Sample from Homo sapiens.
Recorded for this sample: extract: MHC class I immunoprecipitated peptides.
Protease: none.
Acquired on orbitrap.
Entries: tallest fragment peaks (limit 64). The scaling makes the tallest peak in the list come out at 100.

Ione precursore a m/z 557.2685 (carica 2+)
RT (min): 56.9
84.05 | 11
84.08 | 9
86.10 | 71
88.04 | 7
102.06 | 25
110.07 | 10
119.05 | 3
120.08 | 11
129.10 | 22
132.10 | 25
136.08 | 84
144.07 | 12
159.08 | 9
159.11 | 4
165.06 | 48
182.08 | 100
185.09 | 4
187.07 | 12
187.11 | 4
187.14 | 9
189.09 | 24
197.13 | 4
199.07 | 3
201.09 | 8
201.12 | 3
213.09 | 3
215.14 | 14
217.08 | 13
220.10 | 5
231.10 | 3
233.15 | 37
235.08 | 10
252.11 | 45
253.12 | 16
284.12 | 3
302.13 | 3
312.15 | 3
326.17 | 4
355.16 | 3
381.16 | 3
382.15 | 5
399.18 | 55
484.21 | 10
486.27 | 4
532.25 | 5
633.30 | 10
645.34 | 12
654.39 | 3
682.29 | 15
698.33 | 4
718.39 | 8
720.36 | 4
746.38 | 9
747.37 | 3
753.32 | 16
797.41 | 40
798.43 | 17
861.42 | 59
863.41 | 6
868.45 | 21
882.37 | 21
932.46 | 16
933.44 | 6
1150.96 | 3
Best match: DTIRM(ox)IDAY (prob. 0.99)
PTMs: oxidation on M5; Elemental formula: C47H76N12O17S; Calculated monoisotopic mass: 1112.5172 Da; Mass error: +4.7 ppm; Intensity explained: 52%; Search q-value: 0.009; Source protein: Interferon-induced helicase C domain-containing protein 1 (IFIH1, Q9BYX4); Protein positions: 615-623; Species: Homo sapiens
Peak labels: y1 182.08, y2 253.12, b2 217.08, b4 486.27, b5 633.30, b6 746.38, b7 861.42, b8 932.46, b2-H2O 199.07, b3-H2O 312.15, b7-CH4SO 797.41, b8-CH4SO 868.45, a1 88.04, a2 189.09, a6 718.39, int. DA-CO 159.08, int. DA 187.07, int. TI-CO 187.14, int. TI-H2O 197.13, int. TI 215.14, immonium L/I 86.10, immonium Y 136.08